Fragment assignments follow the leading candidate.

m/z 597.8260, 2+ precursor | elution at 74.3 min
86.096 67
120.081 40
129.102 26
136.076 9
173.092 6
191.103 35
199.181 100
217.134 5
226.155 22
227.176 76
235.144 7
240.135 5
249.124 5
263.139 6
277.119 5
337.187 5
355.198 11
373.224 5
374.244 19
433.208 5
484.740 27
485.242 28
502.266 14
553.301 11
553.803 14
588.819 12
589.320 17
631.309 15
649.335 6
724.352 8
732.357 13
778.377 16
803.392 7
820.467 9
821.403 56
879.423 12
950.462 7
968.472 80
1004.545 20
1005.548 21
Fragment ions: y2 191.103 | y6 724.352 | y7 821.403 | y8 968.472 | y8++ 484.740 | b2 227.176 | b3 374.244 | b8 1004.545 | b9++ 553.301 | y2-H2O 173.092 | y7-H2O 803.392 | y8-H2O 950.462 | a2 199.181 | parent-H2O++ 588.819 | int(PK) 226.155 | int(EF-CO) 249.124 | int(EF) 277.119 | int(PKE-H2O) 337.187 | int(PKE) 355.198 | int(FPK) 373.224 | int(FPKE) 502.266 | int(PKEFE) 631.309 | int(PKEFET) 732.357 | immonium L/I 86.096 | immonium F 120.081 | y8++ 13C 485.242 | b9++ 13C 553.803 | parent-H2O++ 13C 589.320 | b8 13C 1005.548
Shortlist:
1. LIFPKEFETA 99%
Modifications: none; Molecular formula: C58H87N11O16; Monoisotopic mass: 1193.6332 Da; Error: +3.5 ppm; Matched intensity: 87%; Bond coverage: 5 of 9; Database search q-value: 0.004; Source protein: DNA-directed RNA polymerase II subunit RPB4 (POLR2D, O15514); Protein positions: 20-29; Residues whose order the peaks leave open: K5-E8

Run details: Organism(s): Homo sapiens. Experimental condition: run type: fraction series; strain: SK-N-MC expressing HLA-A*02:01; material: cells; health: Ewing sarcoma; treatment: interferon gamma; dose: 100 IU/mL; time: 24 h; extract: HLA class I peptides (bb7.2 immunoprecipitation); fraction: 5. The peptides were analyzed without enzymatic digestion. Instrument used: Orbitrap Fusion. Fragmentation used: HCD.